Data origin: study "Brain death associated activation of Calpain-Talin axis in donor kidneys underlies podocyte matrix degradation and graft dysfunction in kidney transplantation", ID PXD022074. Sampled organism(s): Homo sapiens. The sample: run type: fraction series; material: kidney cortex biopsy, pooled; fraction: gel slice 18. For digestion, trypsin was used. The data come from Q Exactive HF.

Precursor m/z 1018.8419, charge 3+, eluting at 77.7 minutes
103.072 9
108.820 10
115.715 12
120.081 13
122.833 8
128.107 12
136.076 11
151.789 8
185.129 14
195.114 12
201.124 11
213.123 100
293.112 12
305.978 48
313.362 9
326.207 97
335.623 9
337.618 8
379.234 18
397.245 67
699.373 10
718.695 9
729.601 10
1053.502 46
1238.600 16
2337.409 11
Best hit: (ac)-LGLALNYSVFYYEIQNAPEQAC(cam)HLAK
Probability correct: 40%
Precursor neutral mass: 3053.504 Da
Labelled peaks:
103.072 9 ?
108.820 10 ?
115.715 12 ?
120.081 13 imm(F)
122.833 8 ?
128.107 12 a1
136.076 11 imm(Y)
151.789 8 ?
185.129 14 a2
195.114 12 b2-H2O
201.124 11 y2-NH3
213.123 100 b2
293.112 12 internal-YE
305.978 48 ?
313.362 9 ?
326.207 97 b3
335.623 9 ?
337.618 8 ?
379.234 18 b4-H2O
397.245 67 b4
699.373 10 y6
718.695 9 ?
729.601 10 ?
1053.502 46 y9
1238.600 16 y11
2337.409 11 ?